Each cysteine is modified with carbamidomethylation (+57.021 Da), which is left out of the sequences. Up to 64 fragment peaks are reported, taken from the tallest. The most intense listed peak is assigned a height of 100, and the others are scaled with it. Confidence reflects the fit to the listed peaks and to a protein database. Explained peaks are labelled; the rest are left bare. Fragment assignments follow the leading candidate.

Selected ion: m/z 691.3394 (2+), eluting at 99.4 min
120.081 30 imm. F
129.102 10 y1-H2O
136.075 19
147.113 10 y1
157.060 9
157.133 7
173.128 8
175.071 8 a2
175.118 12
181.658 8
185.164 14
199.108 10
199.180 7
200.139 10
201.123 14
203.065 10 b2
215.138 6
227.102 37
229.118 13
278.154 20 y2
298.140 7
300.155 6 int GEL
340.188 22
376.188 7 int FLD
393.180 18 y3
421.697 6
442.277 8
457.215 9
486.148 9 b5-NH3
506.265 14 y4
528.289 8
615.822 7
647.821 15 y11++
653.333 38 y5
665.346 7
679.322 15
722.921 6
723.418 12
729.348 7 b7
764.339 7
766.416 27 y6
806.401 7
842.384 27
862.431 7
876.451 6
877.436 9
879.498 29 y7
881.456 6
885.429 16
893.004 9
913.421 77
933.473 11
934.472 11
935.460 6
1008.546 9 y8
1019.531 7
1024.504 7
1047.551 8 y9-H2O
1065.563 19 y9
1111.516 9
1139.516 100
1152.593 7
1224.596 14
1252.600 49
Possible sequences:
* SDNGELLFLDMK 99%
Modifications: none; Calculated monoisotopic mass: 1380.6595 Da; Share of listed intensity explained: 30%; Bonds covered: 11 of 11; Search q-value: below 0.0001; Source protein: ESX-5 secretion system protein EccC5 (eccC5, P9WNA5); Location: 473-484; Organism: Mycobacterium tuberculosis; Precursor neutral mass: 1380.664 Da; Order taken from the database: none

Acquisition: The specimen is from Mycobacterium tuberculosis H37Rv. The digest was prepared with trypsin. Which instrument? Orbitrap Eclipse.